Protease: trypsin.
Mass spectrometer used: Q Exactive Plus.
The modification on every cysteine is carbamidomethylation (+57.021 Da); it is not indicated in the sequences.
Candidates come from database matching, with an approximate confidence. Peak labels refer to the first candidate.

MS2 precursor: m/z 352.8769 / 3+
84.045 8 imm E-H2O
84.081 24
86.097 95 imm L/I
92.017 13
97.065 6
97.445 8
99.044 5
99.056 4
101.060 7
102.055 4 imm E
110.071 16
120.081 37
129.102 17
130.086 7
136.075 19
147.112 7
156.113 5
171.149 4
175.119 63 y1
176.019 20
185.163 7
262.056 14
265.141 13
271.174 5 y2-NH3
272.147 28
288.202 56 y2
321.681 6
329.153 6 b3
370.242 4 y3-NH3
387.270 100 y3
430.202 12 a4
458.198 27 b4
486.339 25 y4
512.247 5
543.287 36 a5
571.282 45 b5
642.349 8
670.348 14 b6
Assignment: GDRELVVLR [high]
PTMs: none
Formula: C45H81N15O14
Theoretical neutral mass: 1055.6087 Da
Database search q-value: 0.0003
Neutral mass: 1055.609 Da
Order taken from the database: G1-R3